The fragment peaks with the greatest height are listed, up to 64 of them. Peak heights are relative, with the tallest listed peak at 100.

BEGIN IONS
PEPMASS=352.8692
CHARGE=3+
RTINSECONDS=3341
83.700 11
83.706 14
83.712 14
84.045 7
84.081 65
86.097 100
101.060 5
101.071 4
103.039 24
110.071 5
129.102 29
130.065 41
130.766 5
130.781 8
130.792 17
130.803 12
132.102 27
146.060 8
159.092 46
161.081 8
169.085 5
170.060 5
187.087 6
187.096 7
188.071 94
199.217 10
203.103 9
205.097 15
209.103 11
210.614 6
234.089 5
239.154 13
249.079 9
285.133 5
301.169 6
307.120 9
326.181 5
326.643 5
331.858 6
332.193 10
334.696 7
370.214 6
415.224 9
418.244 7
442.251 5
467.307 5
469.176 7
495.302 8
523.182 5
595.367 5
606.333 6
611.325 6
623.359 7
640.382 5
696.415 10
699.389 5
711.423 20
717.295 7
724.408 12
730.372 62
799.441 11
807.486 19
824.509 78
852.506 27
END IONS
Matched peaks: {"imm(Q-NH3)": 84.045, "imm(K-NH3)": 84.081, "imm(L/I)": 86.097, "imm(Q)": 101.071, "imm(W)": 159.092, "y1-H2O": 187.087, "y1": 205.097, "b6-NH3++": 326.181, "b6++": 334.696, "b7++": 370.214, "b8-NH3++": 418.244, "y6": 699.389, "a8": 824.509, "b8": 852.506}
Potential peptides:
1. KTQGPRALW, almost certain, 99%
Mods: none; Calculated mass: 1055.5876 Da; Error: -1.7 ppm; Bond coverage: 4 of 8; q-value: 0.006; Precursor neutral mass: 1055.586 Da; Stretches of unproven order: K1-Q3, G4-R6

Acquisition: Organism: Homo sapiens. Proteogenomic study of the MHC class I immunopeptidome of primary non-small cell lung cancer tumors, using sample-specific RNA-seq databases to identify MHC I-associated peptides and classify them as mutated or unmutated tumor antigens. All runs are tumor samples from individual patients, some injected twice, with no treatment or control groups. Sample conditions: material: lung tumor tissue; clinical group: non-small cell lung carcinoma; extract: MHC class I immunoprecipitation (W6/32), eluted peptides. Digestion enzyme: none used. Note that the instrument was orbitrap.